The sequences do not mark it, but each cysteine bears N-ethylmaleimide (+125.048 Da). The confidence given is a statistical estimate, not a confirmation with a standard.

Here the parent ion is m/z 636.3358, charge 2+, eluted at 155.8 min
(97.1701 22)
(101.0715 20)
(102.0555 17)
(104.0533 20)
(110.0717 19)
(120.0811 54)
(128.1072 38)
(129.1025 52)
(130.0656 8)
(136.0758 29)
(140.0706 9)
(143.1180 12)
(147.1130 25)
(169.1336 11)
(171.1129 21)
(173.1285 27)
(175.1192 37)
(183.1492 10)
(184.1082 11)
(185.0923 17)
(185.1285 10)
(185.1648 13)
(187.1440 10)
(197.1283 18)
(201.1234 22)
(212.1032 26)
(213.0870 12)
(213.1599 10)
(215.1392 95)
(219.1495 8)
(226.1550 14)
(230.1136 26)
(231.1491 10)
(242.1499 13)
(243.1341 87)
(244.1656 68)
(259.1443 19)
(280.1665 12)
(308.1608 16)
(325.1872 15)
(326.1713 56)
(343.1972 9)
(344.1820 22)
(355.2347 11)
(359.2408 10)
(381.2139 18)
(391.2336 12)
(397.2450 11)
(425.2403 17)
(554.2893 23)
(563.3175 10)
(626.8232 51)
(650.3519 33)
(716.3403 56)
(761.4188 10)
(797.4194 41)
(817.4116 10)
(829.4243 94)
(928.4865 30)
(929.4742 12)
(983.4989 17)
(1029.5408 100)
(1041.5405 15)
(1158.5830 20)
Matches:
1. IETVLCEAIR - 0.99
Modifications: only the fixed ones; Chemical formula: C55H94N14O18S; Monoisotopic mass: 1270.6591 Da; Mass error: -1.6 ppm; Explained intensity: 39%; Bonds covered: 7 of 9; Precursor neutral mass: 1270.657 Da
Ion assignments: {"y8": 1029.5408, "a2": 215.1392, "y6": 829.4243, "b2": 243.1341, "b3-H2O": 326.1713, "y5": 716.3403, "y1": 175.1192, "y7": 928.4865, "b3": 344.1820, "y9": 1158.5830, "E immonium": 102.0555, "b4-H2O": 425.2403, "y3": 359.2408}

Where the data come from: Sample: Drosophila melanogaster. The sample: strain: S2R+; material: cells; genotype: control knockdown (lacZ dsRNA). The digesting enzyme was trypsin. Recorded with HCD fragmentation (instrument: Q Exactive Plus).